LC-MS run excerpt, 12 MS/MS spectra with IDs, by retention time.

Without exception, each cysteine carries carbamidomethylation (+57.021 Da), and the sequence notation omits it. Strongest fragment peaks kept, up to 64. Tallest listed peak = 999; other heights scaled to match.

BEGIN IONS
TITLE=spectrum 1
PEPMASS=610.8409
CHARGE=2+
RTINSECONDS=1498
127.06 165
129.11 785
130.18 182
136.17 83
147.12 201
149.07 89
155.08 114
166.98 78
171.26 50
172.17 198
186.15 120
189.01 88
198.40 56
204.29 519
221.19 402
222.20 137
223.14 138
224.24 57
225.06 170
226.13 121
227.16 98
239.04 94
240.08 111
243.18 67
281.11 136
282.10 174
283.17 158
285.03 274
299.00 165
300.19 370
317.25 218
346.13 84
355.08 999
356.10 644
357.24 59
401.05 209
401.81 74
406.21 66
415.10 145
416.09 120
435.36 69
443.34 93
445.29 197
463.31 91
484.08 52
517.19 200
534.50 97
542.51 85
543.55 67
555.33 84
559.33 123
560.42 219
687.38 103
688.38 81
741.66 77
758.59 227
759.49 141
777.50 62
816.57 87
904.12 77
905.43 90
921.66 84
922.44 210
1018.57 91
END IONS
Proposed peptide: GNQYAKNKIGK, probability 99%
Measured neutral mass: 1219.667 Da
Identified fragments: 129.11 is y1-H2O; 136.17 is Imm-Y; 147.12 is y1; 155.08 is b2-NH3; 172.17 is b2; 186.15 is y2-H2O; 204.29 is y2; 282.10 is b3-H2O; 300.19 is b3; 317.25 is y3; 435.36 is a4; 445.29 is y4 or b4-H2O; 463.31 is b4; 559.33 is y5; 687.38 is y6; 741.66 is y7-NH3; 758.59 is y7; 759.49 is y7 iso1; 921.66 is y8

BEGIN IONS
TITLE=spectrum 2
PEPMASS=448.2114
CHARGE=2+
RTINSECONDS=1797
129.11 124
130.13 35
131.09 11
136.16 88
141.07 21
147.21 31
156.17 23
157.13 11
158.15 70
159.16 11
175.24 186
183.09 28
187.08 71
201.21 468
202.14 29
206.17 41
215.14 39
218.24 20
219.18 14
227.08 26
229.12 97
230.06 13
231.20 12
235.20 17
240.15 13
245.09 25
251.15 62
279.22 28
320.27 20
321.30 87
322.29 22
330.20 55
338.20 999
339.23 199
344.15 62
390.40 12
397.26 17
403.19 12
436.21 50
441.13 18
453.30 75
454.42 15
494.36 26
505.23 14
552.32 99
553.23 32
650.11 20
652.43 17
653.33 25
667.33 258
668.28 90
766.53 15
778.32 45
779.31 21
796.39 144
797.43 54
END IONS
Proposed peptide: VEDVDYR, probability 99%
Measured neutral mass: 894.408 Da
Identified fragments: 136.16 is Imm-Y; 158.15 is y1-NH3; 175.24 is y1; 201.21 is a2; 229.12 is b2; 320.27 is y2-H2O; 338.20 is y2; 344.15 is b3; 436.21 is y3-NH3; 453.30 is y3; 454.42 is y3 iso1; 552.32 is y4; 553.23 is y4 iso1; 667.33 is y5; 668.28 is y5 iso1; 778.32 is y6-H2O; 796.39 is y6; 797.43 is y6 iso1

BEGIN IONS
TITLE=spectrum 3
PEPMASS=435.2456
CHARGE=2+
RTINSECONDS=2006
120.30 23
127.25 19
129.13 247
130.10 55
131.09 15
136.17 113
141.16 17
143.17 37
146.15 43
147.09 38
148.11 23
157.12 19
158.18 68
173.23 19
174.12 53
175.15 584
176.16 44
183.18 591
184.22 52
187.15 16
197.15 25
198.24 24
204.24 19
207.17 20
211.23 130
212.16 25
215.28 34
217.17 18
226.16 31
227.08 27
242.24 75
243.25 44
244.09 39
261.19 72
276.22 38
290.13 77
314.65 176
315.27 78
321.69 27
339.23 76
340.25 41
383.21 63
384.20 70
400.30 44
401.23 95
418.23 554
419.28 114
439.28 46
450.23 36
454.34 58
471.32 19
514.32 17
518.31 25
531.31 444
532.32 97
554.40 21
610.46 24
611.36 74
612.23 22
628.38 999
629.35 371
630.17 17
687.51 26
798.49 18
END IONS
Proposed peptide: AGIPIQDR, probability 99%
Measured neutral mass: 868.477 Da
Identified fragments: 129.13 is b2; 158.18 is y1-NH3; 175.15 is y1; 242.24 is b3; 290.13 is y2; 314.65 is y5(2+); 339.23 is b4; 401.23 is y3-NH3; 418.23 is y3; 419.28 is y3 iso1; 531.31 is y4; 532.32 is y4 iso1; 611.36 is y5-NH3; 612.23 is y5-NH3 iso1; 628.38 is y5; 629.35 is y5 iso1

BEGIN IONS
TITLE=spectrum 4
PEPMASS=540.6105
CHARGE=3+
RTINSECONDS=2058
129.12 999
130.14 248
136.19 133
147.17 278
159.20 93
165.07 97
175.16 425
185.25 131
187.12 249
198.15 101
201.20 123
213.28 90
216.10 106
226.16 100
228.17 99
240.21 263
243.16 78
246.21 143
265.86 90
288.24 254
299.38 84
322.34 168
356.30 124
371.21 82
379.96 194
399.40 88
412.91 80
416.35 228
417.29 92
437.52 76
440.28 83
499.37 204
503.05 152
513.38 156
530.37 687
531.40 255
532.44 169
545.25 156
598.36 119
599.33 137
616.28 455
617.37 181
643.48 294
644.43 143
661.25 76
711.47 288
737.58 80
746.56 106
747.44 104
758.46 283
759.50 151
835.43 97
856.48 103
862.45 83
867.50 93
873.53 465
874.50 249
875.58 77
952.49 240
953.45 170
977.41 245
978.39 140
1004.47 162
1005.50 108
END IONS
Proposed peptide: KGNTGAAM[+15.9949]DDLNKLR, probability 98%
Measured neutral mass: 1618.810 Da
Identified fragments: 175.16 is y1; 201.20 is b4(2+); 288.24 is y2; 322.34 is y5(2+); 379.96 is y6(2+); 416.35 is y3; 437.52 is y7(2+); 440.28 is b5-H2O; 513.38 is y4-NH3; 530.37 is y4; 531.40 is y4 iso1; 643.48 is y5; 644.43 is y5 iso1; 661.25 is y12(2+); 737.58 is y14-H2O(2+); 746.56 is y14(2+); 758.46 is y6; 759.50 is y6 iso1; 856.48 is y7-NH3; 862.45 is b9; 873.53 is y7; 874.50 is y7 iso1; 977.41 is b10; 978.39 is b10 iso1

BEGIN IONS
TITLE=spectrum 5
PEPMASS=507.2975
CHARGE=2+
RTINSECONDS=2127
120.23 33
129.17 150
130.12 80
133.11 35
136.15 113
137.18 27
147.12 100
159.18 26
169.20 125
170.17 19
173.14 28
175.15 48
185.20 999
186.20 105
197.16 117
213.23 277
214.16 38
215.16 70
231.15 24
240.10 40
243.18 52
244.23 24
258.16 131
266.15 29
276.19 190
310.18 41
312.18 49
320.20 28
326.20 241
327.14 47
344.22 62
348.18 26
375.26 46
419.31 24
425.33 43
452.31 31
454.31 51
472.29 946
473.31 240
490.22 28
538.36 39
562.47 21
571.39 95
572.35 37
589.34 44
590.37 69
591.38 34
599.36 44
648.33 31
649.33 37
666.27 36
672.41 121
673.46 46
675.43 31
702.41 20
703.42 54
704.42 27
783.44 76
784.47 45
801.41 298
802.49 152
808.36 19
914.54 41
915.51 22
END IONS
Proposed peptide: VLETVPVEK, probability 99%
Measured neutral mass: 1012.580 Da
Identified fragments: 129.17 is y1-H2O; 147.12 is y1; 185.20 is a2; 213.23 is b2; 258.16 is y2-H2O; 276.19 is y2; 375.26 is y3; 425.33 is b4-H2O; 454.31 is y4-H2O; 472.29 is y4; 473.31 is y4 iso1; 571.39 is y5; 572.35 is y5 iso1; 672.41 is y6; 673.46 is y6 iso1; 783.44 is y7-H2O; 801.41 is y7; 802.49 is y7 iso1; 914.54 is y8; 915.51 is y8 iso1

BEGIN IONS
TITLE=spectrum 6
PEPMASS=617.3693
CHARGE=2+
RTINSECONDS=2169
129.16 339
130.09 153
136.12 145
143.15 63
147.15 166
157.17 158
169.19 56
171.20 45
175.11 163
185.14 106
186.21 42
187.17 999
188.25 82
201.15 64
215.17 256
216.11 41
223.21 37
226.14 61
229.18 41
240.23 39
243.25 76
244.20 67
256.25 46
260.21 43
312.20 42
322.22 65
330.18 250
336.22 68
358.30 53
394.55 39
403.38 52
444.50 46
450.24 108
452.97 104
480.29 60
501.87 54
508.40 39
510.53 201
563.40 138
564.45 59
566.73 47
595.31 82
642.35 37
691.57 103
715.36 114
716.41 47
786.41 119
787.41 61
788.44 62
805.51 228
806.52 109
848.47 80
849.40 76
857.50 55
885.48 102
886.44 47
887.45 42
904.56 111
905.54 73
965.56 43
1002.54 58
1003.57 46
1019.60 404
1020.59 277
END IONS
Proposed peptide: TIDVNKLKFR, probability 99%
From protein: GldK (pkn1_2, A0A1G5KD68)
Measured neutral mass: 1232.724 Da
Identified fragments: 157.17 is y1-H2O; 175.11 is y1; 187.17 is a2; 215.17 is b2; 312.20 is b3-H2O; 322.22 is y2; 330.18 is b3; 403.38 is y6(2+); 450.24 is y3; 452.97 is y7(2+); 510.53 is y8(2+); 563.40 is y4; 564.45 is y4 iso1; 691.57 is y5; 788.44 is y6-NH3; 805.51 is y6; 806.52 is y6 iso1; 904.56 is y7; 905.54 is y7 iso1; 1002.54 is y8-NH3; 1003.57 is y8-NH3 iso1; 1019.60 is y8; 1020.59 is y8 iso1

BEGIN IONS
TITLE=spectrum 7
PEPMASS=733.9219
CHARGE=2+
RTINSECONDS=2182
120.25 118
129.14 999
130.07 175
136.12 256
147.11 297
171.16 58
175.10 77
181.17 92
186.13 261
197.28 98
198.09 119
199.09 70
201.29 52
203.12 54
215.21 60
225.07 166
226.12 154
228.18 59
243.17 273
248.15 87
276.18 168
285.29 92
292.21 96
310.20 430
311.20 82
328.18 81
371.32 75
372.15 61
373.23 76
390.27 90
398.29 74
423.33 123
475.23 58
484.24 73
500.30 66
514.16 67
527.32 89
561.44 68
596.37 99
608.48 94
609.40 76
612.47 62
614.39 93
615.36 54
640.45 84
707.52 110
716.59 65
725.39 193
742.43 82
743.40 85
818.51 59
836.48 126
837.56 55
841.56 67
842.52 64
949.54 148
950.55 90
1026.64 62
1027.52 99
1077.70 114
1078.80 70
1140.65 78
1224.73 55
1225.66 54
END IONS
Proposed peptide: QNFKLEVGKIYK, probability 99%
From protein: CARDB domain-containing protein (NU08_1559, A0A444W037)
Measured neutral mass: 1465.829 Da
Identified fragments: 120.25 is Imm-F; 129.14 is y1-H2O; 136.12 is Imm-Y; 147.11 is y1; 215.21 is a2; 225.07 is b2-H2O; 243.17 is b2; 292.21 is y2-H2O; 310.20 is y2; 373.23 is b3-NH3; 390.27 is b3; 423.33 is y3; 475.23 is y8(2+); 500.30 is b4-H2O; 608.48 is y5; 614.39 is b5-NH3; 707.52 is y6; 742.43 is b6-H2O; 743.40 is b6-NH3; 818.51 is y7-H2O; 836.48 is y7; 837.56 is y7 iso1; 841.56 is b7-H2O; 949.54 is y8; 950.55 is y8 iso1; 1026.64 is b9-H2O; 1027.52 is b9-NH3; 1077.70 is y9; 1078.80 is y9 iso1; 1140.65 is b10-NH3; 1224.73 is y10

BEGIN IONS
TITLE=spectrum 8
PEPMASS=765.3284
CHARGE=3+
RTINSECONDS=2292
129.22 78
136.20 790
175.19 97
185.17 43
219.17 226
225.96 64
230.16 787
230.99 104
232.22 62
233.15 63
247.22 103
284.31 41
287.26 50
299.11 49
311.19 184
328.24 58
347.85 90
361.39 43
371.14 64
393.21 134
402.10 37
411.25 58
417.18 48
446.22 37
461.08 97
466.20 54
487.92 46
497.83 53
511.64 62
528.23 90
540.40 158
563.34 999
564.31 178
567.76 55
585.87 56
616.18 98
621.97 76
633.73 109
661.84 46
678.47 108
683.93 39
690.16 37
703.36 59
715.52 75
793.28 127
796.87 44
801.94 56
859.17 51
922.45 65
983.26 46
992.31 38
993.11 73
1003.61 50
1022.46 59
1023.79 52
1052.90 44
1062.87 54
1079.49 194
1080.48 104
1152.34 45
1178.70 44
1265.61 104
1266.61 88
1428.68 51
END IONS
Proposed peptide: YM[+15.9949]YDNYYSVGTKDDPYAGR, probability 99%
From protein: GldK (pkn1_2, A0A1G5KD68)
Measured neutral mass: 2292.963 Da
Identified fragments: 136.20 is Imm-Y; 175.19 is y1; 311.19 is b2; 446.22 is a3; 466.20 is y4; 540.40 is y10(2+); 563.34 is y5; 564.31 is y5 iso1; 633.73 is y12(2+); 678.47 is y6 or b11-H2O(2+); 703.36 is b5; 793.28 is y7; 796.87 is y14(2+); 1022.46 is y9; 1079.49 is y10; 1080.48 is y10 iso1; 1178.70 is y11; 1265.61 is y12; 1266.61 is y12 iso1; 1428.68 is y13

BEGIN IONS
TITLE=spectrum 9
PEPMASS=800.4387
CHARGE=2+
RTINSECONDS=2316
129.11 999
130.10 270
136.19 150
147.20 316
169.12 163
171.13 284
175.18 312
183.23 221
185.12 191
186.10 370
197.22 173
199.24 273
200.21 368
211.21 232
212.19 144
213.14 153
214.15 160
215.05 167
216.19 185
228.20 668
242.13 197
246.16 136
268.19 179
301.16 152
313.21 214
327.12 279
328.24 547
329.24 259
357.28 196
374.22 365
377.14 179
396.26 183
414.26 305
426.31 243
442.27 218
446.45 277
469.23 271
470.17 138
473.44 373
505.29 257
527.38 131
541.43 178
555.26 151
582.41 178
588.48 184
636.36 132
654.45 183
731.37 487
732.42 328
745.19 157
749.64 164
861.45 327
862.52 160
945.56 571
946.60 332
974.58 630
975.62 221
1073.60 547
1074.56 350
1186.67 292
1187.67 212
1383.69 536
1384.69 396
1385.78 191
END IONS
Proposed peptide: TPSQLVLENIKSDR, probability 99%
From protein: Intradiol ring-cleavage dioxygenase (NU08_4037, A0A444VTF9)
Measured neutral mass: 1598.863 Da
Identified fragments: 171.13 is a2; 175.18 is y1; 199.24 is b2; 268.19 is b3-H2O; 377.14 is y3; 396.26 is b4-H2O; 414.26 is b4; 505.29 is y4; 527.38 is b5; 861.45 is y7; 862.52 is y7 iso1; 974.58 is y8; 975.62 is y8 iso1; 1073.60 is y9; 1074.56 is y9 iso1; 1186.67 is y10; 1187.67 is y10 iso1

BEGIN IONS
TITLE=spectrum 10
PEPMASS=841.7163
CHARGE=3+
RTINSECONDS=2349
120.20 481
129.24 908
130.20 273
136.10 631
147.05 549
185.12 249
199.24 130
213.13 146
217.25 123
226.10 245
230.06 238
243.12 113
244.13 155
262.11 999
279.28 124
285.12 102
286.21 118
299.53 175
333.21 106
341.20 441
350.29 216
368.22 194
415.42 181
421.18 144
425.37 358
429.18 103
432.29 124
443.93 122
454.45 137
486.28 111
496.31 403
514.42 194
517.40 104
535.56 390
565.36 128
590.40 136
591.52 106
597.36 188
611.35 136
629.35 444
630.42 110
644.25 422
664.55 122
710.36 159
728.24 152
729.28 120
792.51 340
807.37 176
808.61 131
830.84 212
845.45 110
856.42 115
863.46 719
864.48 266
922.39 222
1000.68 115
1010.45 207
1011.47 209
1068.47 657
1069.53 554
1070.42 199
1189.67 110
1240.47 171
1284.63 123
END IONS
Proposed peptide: KGGSIADYAFNDSDPEKMTAYDK, probability 99%
From protein: GldK (pkn1_2, A0A1G5KD68)
Measured neutral mass: 2522.127 Da
Identified fragments: 120.20 is Imm-F; 129.24 is y1-H2O; 136.10 is Imm-Y; 147.05 is y1; 213.13 is y3(2+) or b5-H2O(2+); 226.10 is b3-NH3; 243.12 is b3; 244.13 is y2-H2O; 262.11 is y2; 425.37 is y3; 429.18 is y11(3+) or y7(2+); 432.29 is b9(2+); 486.28 is a6; 496.31 is y4; 514.42 is b6; 597.36 is y5; 611.35 is b7-H2O or b12-H2O(2+); 629.35 is b7; 630.42 is b7 iso1; 710.36 is y6-H2O; 728.24 is y6; 792.51 is b8; 830.84 is y14(2+); 845.45 is b9-H2O; 856.42 is y7; 863.46 is b9; 864.48 is b9 iso1; 1010.45 is b10; 1284.63 is y11

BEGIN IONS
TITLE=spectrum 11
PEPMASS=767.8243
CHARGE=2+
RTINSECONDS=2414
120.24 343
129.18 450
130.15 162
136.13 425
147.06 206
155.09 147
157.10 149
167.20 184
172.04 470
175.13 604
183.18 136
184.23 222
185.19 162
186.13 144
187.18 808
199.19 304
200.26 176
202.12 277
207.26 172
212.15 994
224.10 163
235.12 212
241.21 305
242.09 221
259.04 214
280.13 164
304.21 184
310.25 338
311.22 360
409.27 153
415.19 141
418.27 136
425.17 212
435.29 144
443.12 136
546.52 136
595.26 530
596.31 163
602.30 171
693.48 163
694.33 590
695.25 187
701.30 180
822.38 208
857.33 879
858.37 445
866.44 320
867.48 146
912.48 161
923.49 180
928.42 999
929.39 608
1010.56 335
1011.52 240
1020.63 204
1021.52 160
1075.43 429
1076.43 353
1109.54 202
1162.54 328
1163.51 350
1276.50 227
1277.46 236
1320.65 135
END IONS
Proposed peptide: NGSNSFAYVCMER, probability 99%
Measured neutral mass: 1533.634 Da
Identified fragments: 120.24 is Imm-F; 136.13 is Imm-Y; 155.09 is b2-NH3; 157.10 is y1-H2O; 172.04 is b2; 175.13 is y1; 259.04 is b3; 304.21 is y2; 418.27 is y3-NH3; 435.29 is y3; 443.12 is b5-NH3; 595.26 is y4; 596.31 is y4 iso1; 694.33 is y5; 695.25 is y5 iso1; 857.33 is y6; 858.37 is y6 iso1; 912.48 is a9; 923.49 is b9-NH3; 928.42 is y7; 929.39 is y7 iso1; 1075.43 is y8; 1076.43 is y8 iso1; 1162.54 is y9; 1276.50 is y10

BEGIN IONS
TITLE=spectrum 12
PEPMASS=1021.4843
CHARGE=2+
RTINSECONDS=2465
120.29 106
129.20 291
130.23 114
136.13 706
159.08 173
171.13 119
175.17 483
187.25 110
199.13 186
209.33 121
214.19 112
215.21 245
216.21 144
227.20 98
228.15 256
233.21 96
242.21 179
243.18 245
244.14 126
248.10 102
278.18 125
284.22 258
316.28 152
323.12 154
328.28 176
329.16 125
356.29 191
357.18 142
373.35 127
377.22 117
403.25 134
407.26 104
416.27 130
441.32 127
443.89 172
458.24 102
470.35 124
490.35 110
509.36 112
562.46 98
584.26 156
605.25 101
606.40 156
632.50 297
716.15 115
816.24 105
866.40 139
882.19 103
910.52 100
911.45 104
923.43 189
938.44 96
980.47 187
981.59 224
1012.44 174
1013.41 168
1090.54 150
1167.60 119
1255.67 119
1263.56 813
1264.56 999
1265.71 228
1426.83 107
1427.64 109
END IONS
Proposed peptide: GGLESATYPWGGPYTKSDR, probability 99%
From protein: GldK (pkn1_2, A0A1G5KD68)
Measured neutral mass: 2040.954 Da
Identified fragments: 136.13 is Imm-Y; 159.08 is Imm-W; 175.17 is y1; 228.15 is b3; 357.18 is b4; 377.22 is y3; 416.27 is a5; 606.40 is y5; 632.50 is y11(2+); 866.40 is y7; 923.43 is y8; 980.47 is y9; 1012.44 is prec-H2O(2+); 1255.67 is b13-H2O; 1263.56 is y11

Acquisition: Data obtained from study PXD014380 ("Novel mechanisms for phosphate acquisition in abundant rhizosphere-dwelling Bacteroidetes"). Sample organism: Flavobacterium sp. 316. The study asks how rhizosphere Flavobacterium acquire phosphorus. The model strain Flavobacterium johnsoniae DSM2064 was grown in triplicate cultures in minimal medium with replete or deplete phosphate, and proteins were analysed by label-free shotgun proteomics. Proteins were subjected to digestion with trypsin. The instrument was Orbitrap Fusion ETD. Fragment masses are of low resolution, good to about 0.5 m/z.